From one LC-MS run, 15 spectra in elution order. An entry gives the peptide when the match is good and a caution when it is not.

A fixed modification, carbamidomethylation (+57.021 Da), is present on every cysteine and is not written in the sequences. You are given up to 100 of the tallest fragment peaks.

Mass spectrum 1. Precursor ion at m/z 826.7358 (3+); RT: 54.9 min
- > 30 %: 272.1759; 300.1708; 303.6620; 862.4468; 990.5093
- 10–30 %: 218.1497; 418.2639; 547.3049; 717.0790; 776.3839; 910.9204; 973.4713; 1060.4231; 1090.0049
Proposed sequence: IWNDKHSYDEAKQSVEESLAK as its M+1 isotope
P(correct): 55%
Runners-up: IWN(deam)DKHSYDEAKQSVEESLAK [35%]
Precursor neutral mass: 2477.186 Da (M+1 peak)
Ion assignments under the best match: 218.1497 -> y2, 418.2639 -> y4, 547.3049 -> y5, 862.4468 -> y8, 990.5093 -> y9, 910.9204 -> y16(2+), 300.1708 -> b2, 973.4713 -> y9-17, 776.3839 -> b6-18, 272.1759 -> a2

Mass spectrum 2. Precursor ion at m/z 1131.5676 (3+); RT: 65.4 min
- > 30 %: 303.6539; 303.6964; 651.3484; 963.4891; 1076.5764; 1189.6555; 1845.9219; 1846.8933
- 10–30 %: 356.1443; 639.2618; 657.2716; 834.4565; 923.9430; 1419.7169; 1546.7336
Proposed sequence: VVTKESQTVETDQTPEEATEIIETSKIEEK as its M+1 isotope
P(correct): 60%
Precursor neutral mass: 3391.681 Da (M+1 peak)
Ion assignments: 834.4565 -> y7, 963.4891 -> y8, 1076.5764 -> y9, 1189.6555 -> y10, 1845.9219 -> y16, 1546.7336 -> b14, 651.3484 -> y11-17(2+), 356.1443 -> PEE internal, 657.2716 -> PEEATE internal

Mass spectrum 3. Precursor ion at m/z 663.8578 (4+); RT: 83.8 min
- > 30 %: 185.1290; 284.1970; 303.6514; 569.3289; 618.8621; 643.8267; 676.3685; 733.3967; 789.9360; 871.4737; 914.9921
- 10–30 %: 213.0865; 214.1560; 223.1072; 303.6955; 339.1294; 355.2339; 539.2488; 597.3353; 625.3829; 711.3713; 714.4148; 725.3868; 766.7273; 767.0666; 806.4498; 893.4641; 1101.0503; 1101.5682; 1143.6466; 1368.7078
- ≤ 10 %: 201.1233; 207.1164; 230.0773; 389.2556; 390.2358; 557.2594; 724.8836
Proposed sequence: LAVAPN(deam)GSISYINDVSASIHPITRR
P(correct): 90%
Mass error: -0.4 ppm | Precursor neutral mass: 2651.402 Da | Order taken from the database: L1-A2, N6-S8, S16-I19, H20-R25
Ion assignments: 390.2358 -> y6(2+), 569.3289 -> y10(2+), 618.8621 -> y11(2+), 676.3685 -> y12(2+), 733.3967 -> y13(2+), 789.9360 -> y14(2+), 871.4737 -> y15(2+), 914.9921 -> y16(2+), 1101.0503 -> y20(2+), 766.7273 -> y21(3+), 185.1290 -> b2, 284.1970 -> b3, 355.2339 -> b4, 711.3713 -> b8, 625.3829 -> y5-17, 724.8836 -> y13-17(2+), 806.4498 -> b9-18, 893.4641 -> b10-18, 201.1233 -> SI internal, 213.0865 -> PN(deam) internal, 230.0773 -> ND internal, 557.2594 -> PN(deam)GSIS internal, 725.3868 -> y13-17(2+)+i, 767.0666 -> y21(3+)+i

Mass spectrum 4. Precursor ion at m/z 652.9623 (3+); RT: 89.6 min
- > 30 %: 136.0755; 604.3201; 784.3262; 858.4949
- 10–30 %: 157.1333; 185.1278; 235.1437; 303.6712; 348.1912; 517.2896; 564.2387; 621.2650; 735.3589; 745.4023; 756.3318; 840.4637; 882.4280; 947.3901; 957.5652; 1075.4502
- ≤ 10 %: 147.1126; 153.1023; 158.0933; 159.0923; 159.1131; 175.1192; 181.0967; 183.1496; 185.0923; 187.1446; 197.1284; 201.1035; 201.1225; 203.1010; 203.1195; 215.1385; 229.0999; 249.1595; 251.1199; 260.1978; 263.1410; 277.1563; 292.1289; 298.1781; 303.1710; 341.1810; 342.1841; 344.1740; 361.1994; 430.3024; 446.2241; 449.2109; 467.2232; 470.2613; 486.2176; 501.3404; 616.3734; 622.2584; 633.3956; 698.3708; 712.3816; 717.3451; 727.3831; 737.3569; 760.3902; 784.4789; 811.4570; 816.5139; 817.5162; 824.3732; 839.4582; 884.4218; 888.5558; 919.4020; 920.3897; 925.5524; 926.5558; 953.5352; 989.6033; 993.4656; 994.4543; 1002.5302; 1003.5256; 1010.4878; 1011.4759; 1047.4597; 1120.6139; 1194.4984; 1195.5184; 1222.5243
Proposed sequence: RYEN(deam)GYYQFMSGVWR
P(correct): 90%
Mass error: +1.3 ppm | Precursor neutral mass: 1955.865 Da | Order taken from the database: R1-E3, G12-V13
Ion assignments: 175.1192 -> y1, 361.1994 -> y2, 517.2896 -> y4, 604.3201 -> y5, 735.3589 -> y6, 882.4280 -> y7, 1010.4878 -> y8, 449.2109 -> b3, 564.2387 -> b4, 621.2650 -> b5, 784.3262 -> b6, 947.3901 -> b7, 1075.4502 -> b8, 1222.5243 -> b9, 158.0933 -> y1-17, 344.1740 -> y2-17, 717.3451 -> y6-18, 993.4656 -> y8-17, 756.3318 -> a6, 1047.4597 -> a8, 292.1289 -> YQ internal, 136.0755 -> Imm-Y, 159.0923 -> Imm-W

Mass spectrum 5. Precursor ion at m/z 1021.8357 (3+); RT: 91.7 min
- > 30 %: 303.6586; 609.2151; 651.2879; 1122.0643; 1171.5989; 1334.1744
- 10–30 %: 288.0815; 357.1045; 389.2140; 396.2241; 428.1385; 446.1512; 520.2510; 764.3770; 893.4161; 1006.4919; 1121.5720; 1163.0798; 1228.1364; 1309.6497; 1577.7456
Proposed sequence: DGDSAYLVTNN(deam)HVVKDAEKLEIMMANGK
P(correct): 40%
Runners-up: DGDSAYLVTN(deam)NHVVKDAEKLEIMMANGK [40%]
Precursor neutral mass: 3062.485 Da
Ion assignments under the best match: 389.2140 -> y4, 520.2510 -> y5, 651.2879 -> y6, 764.3770 -> y7, 893.4161 -> y8, 1006.4919 -> y9, 1122.0643 -> y20(2+), 1171.5989 -> y21(2+), 1228.1364 -> y22(2+), 1309.6497 -> y23(2+), 288.0815 -> b3, 446.1512 -> b5, 609.2151 -> b6, 1163.0798 -> y21-17(2+), 357.1045 -> b4-18, 428.1385 -> b5-18

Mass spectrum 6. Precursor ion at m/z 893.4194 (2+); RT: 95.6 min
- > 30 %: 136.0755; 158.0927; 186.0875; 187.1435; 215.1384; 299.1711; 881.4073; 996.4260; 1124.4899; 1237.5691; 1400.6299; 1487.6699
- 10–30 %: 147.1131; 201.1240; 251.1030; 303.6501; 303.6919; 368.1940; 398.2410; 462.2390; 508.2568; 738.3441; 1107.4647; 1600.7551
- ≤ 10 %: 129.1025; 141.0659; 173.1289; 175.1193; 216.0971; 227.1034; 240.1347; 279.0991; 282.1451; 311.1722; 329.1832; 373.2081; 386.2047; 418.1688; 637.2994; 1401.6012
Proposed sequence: NAISYLQDE(me)TETMTR
P(correct): 90%
Mass error: -0.5 ppm | Precursor neutral mass: 1784.824 Da | Order taken from the database: N1-A2, T12-T14
Ion assignments: 175.1193 -> y1, 508.2568 -> y4, 637.2994 -> y5, 738.3441 -> y6, 881.4073 -> y7, 996.4260 -> y8, 1124.4899 -> y9, 1237.5691 -> y10, 1400.6299 -> y11, 1487.6699 -> y12, 1600.7551 -> y13, 186.0875 -> b2, 299.1711 -> b3, 386.2047 -> b4, 1107.4647 -> y9-17, 282.1451 -> b3-17, 368.1940 -> b4-18, 158.0927 -> a2, 173.1289 -> IS-28 internal, 201.1240 -> IS internal, 251.1030 -> SY internal, 136.0755 -> Imm-Y

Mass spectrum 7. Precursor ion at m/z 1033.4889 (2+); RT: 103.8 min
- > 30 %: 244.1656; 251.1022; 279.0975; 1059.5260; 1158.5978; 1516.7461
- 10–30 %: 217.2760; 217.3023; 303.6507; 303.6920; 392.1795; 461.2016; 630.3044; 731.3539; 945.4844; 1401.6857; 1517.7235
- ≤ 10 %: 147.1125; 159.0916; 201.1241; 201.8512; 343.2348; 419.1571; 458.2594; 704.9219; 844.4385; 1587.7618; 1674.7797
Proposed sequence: DYISAN(deam)GWVNTLTGDDVPK
P(correct): 98%
Mass error: -0.4 ppm | Precursor neutral mass: 2064.963 Da | Order taken from the database: D1-Y2, A5-N6, G7-W8, G14-D15
Ion assignments: 147.1125 -> y1, 244.1656 -> y2, 343.2348 -> y3, 458.2594 -> y4, 630.3044 -> y6, 731.3539 -> y7, 844.4385 -> y8, 945.4844 -> y9, 1059.5260 -> y10, 1158.5978 -> y11, 1401.6857 -> y13, 1587.7618 -> y15, 1674.7797 -> y16, 279.0975 -> b2, 392.1795 -> b3, 461.2016 -> b4-18, 251.1022 -> a2, 201.1241 -> IS internal, 159.0916 -> Imm-W

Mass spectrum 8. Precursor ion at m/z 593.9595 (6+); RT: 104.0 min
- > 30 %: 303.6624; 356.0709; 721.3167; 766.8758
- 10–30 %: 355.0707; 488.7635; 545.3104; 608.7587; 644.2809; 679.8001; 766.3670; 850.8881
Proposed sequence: GEQARENMHYAATLAGMAFSNAFLGINHSLAHK as its M+1 isotope
P(correct): 55%
Precursor neutral mass: 3557.713 Da (M+1 peak)
Ion assignments: 488.7635 -> y9(2+), 545.3104 -> y10(2+), 608.7587 -> b10(2+), 644.2809 -> b11(2+), 679.8001 -> b12(2+), 850.8881 -> b16(2+), 721.3167 -> b13-18(2+)

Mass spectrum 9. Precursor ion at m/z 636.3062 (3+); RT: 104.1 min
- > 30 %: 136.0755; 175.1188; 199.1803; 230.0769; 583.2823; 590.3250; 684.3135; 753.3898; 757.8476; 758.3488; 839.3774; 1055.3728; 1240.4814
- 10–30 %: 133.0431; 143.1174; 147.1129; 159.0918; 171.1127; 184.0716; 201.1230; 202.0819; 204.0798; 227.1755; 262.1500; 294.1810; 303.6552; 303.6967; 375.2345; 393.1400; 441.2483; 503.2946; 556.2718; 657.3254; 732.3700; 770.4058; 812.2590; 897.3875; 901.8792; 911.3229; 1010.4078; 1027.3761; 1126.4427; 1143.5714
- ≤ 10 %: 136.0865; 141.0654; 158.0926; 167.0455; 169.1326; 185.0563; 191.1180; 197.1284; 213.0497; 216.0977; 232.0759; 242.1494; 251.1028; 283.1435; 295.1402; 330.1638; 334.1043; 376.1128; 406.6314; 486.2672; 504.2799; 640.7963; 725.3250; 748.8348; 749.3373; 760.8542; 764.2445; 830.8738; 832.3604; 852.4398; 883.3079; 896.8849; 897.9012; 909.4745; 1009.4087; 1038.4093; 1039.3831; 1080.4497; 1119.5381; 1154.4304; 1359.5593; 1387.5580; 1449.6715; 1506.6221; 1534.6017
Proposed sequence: LICASNENNVLTDFFK, carrying a sodium ion in place of a proton (+21.982 Da) at an undetermined site
P(correct): 90%
Precursor neutral mass: 1905.897 Da
Ion assignments: 147.1129 -> y1, 294.1810 -> y2, 441.2483 -> y3, 556.2718 -> y4, 657.3254 -> y5, 770.4058 -> y6, 1449.6715 -> y12, 725.3250 -> y12(2+), 760.8542 -> y13(2+), 227.1755 -> b2, 753.3898 -> y6-17, 852.4398 -> y7-17, 832.3604 -> y14-17(2+), 199.1803 -> a2, 330.1638 -> LTD internal, 133.0431 -> Imm-C(cam)

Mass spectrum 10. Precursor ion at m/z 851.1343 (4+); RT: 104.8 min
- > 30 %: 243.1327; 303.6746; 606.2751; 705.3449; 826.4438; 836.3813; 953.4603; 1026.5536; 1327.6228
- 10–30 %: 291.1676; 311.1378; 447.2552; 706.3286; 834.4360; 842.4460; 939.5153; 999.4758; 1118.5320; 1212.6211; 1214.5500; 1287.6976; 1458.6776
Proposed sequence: GMETELDVVEGM(ox)QFDRGYLSQYMVTDNEK as its M+1 isotope
P(correct): 30%
Runners-up: GM(ox)ETELDVVEGMQFDRGYLSQYMVTDNEK as its M+1 isotope [25%]
Precursor neutral mass: 3400.508 Da (M+1 peak)
Ion assignments under the best match: 606.2751 -> y5, 705.3449 -> y6, 836.3813 -> y7, 1214.5500 -> y10, 1327.6228 -> y11

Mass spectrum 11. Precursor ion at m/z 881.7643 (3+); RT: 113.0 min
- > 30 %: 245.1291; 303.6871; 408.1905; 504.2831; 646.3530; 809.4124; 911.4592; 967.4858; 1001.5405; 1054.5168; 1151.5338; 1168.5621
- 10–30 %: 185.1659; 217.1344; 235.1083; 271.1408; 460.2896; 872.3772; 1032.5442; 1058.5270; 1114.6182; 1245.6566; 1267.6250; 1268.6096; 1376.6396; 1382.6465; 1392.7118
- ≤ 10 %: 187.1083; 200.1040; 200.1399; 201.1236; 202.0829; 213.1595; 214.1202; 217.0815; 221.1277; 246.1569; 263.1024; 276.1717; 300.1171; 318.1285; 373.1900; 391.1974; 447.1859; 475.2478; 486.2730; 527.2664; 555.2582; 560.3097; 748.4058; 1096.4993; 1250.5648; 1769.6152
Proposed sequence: DFKIPFYFTTDVNSSAYGETIAR as its M+1 isotope
P(correct): 99%
Precursor neutral mass: 2642.271 Da (M+1 peak) | Order taken from the database: D1-F2, P5-F6, S15-A16, G18-E19, T20-I21, A22-R23
Ion assignments: 246.1569 -> y2, 460.2896 -> y4, 646.3530 -> y6, 809.4124 -> y7, 967.4858 -> y9, 1054.5168 -> y10, 1168.5621 -> y11, 1267.6250 -> y12, 1382.6465 -> y13, 263.1024 -> b2, 391.1974 -> b3, 504.2831 -> b4, 748.4058 -> b6, 911.4592 -> b7, 1058.5270 -> b8, 475.2478 -> y9-18(2+), 1151.5338 -> y11-17, 373.1900 -> b3-18, 486.2730 -> b4-18, 235.1083 -> a2, 202.0829 -> NS internal, 214.1202 -> VN internal, 217.0815 -> TD internal, 217.1344 -> PF-28 internal, 245.1291 -> PF internal, 276.1717 -> FK internal, 300.1171 -> TTD-18 internal, 318.1285 -> TTD internal, 408.1905 -> PFY internal, 555.2582 -> PFYF internal

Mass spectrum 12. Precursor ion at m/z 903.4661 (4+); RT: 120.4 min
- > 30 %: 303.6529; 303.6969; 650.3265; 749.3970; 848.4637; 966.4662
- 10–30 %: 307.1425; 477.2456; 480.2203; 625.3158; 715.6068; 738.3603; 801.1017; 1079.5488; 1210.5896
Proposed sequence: HGVADIGVVGKDVLIEHPTGYLEMLDLNFGLCK as its M+1 isotope
P(correct): 90%
Precursor neutral mass: 3609.835 Da (M+1 peak) | Order taken from the database: H1-D5, I6-G7, G10-E23, D26-L27, N28-F29, G30-L31, C32-K33
Ion assignments: 307.1425 -> y2, 477.2456 -> y4, 738.3603 -> y6, 966.4662 -> y8, 1079.5488 -> y9, 1210.5896 -> y10, 480.2203 -> b5, 650.3265 -> b7, 749.3970 -> b8, 848.4637 -> b9

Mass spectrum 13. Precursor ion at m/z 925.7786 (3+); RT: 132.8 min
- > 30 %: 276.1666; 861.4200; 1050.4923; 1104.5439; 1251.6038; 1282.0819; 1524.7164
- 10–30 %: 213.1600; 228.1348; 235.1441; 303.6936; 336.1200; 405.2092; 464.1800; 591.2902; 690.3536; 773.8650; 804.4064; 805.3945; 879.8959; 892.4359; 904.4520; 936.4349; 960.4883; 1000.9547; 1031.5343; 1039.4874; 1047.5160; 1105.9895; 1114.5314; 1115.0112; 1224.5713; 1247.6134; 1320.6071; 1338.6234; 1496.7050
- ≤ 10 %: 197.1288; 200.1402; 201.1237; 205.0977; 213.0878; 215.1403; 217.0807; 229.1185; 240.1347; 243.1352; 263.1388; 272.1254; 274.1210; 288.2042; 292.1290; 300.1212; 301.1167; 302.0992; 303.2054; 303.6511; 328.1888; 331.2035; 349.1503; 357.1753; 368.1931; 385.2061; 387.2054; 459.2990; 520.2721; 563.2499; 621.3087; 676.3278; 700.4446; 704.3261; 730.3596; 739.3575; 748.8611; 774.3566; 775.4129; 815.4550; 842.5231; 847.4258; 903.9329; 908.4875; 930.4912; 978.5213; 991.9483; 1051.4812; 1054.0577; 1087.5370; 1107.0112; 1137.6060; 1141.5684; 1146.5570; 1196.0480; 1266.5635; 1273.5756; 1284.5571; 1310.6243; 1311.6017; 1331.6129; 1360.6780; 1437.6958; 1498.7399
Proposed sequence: IVDGYQVELPDSWFGSVGNVWETR with a sodium ion in place of a proton (+21.982 Da); the site is not settled
P(correct): 90%
Precursor neutral mass: 2774.314 Da
Ion assignments: 276.1666 -> y2, 405.2092 -> y3, 591.2902 -> y4, 690.3536 -> y5, 804.4064 -> y6, 861.4200 -> y7, 960.4883 -> y8, 1047.5160 -> y9, 1104.5439 -> y10, 1437.6958 -> y12, 879.8959 -> y15(2+), 936.4349 -> y16(2+), 1000.9547 -> y17(2+), 1050.4923 -> y18(2+), 1114.5314 -> y19(2+), 1196.0480 -> y20(2+), 1224.5713 -> y21(2+), 1282.0819 -> y22(2+), 1331.6129 -> y23(2+), 213.1600 -> b2, 328.1888 -> b3, 385.2061 -> b4, 676.3278 -> b6, 775.4129 -> b7, 904.4520 -> b8, 1251.6038 -> b11, 1338.6234 -> b12, 1524.7164 -> b13, 387.2054 -> y3-18, 1087.5370 -> y10-17, 991.9483 -> y17-18(2+), 1105.9895 -> y19-17(2+), 1273.5756 -> y22-17(2+), 1320.6071 -> b12-18, 1310.6243 -> a12, 1496.7050 -> a13, 200.1402 -> QV-28 internal, 201.1237 -> VE-28 internal, 205.0977 -> FG internal, 215.1403 -> EL-28 internal, 228.1348 -> QV internal, 229.1185 -> VE internal, 243.1352 -> EL internal, 272.1254 -> VDG internal, 274.1210 -> SW internal, 292.1290 -> YQ internal, 336.1200 -> DGY internal, 349.1503 -> GYQ internal, 357.1753 -> QVE internal, 464.1800 -> DGYQ internal

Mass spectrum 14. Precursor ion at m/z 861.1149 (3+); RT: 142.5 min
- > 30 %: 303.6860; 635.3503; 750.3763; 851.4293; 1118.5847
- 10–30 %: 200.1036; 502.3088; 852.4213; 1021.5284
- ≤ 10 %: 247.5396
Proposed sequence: LGLFLAMQYPSEIPGITN(deam)AEFIR
P(correct): 60%
Precursor neutral mass: 2580.323 Da
Ion assignments: 635.3503 -> y5, 750.3763 -> y6, 851.4293 -> y7, 1021.5284 -> y9, 1118.5847 -> y10

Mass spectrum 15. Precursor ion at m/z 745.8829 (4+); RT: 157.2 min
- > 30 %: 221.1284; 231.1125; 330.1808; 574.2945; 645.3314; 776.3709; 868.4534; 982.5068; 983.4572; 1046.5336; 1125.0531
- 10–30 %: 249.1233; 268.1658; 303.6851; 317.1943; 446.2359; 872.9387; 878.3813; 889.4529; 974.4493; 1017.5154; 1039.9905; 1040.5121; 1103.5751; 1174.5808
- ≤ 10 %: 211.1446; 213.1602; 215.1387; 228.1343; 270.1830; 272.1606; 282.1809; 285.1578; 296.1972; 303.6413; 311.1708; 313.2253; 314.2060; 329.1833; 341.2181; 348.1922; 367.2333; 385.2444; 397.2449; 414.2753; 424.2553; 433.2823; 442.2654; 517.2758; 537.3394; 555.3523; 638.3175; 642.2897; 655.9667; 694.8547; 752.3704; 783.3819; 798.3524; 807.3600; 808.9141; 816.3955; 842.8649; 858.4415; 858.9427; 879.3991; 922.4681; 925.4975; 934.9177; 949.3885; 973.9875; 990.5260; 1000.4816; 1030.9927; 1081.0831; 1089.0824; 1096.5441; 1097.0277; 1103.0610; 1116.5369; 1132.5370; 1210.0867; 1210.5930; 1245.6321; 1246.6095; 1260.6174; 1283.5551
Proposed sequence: FTVLTAVGLLPIAASGADLDQLMAGAEAAR plus a calcium ion in place of two protons (+37.947 Da), site not determined
P(correct): 90%
Precursor neutral mass: 2979.502 Da
Ion assignments: 317.1943 -> y3, 446.2359 -> y4, 517.2758 -> y5, 574.2945 -> y6, 645.3314 -> y7, 776.3709 -> y8, 889.4529 -> y9, 1017.5154 -> y10, 1132.5370 -> y11, 1245.6321 -> y12, 807.3600 -> y16(2+), 842.8649 -> y17(2+), 878.3813 -> y18(2+), 934.9177 -> y19(2+), 983.4572 -> y20(2+), 1039.9905 -> y21(2+), 1096.5441 -> y22(2+), 1125.0531 -> y23(2+), 1174.5808 -> y24(2+), 1210.0867 -> y25(2+), 1260.6174 -> y26(2+), 249.1233 -> b2, 348.1922 -> b3, 1000.4816 -> y10-17, 798.3524 -> y16-18(2+), 974.4493 -> y20-18(2+), 1030.9927 -> y21-18(2+), 1116.5369 -> y23-17(2+), 231.1125 -> b2-18, 330.1808 -> b3-18, 221.1284 -> a2, 211.1446 -> LP internal, 213.1602 -> VL internal, 215.1387 -> LT internal, 228.1343 -> AVG internal, 270.1830 -> VGL internal, 272.1606 -> TAV internal, 282.1809 -> PIA internal, 296.1972 -> TVL-18 internal, 314.2060 -> TVL internal, 329.1833 -> TAVG internal, 341.2181 -> AVGL internal, 385.2444 -> VLTA internal, 1210.5930 -> y25(2+)+i

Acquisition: Sampled organism(s): Streptococcus mutans serotype C. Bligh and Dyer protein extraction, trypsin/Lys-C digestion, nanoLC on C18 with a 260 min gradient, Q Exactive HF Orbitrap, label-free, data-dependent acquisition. Recorded for this sample: material: cytoplasmic membrane; medium: Terleckyj defined medium; genotype: wild type. Proteolysis: trypsin. Data acquired on Q Exactive HF.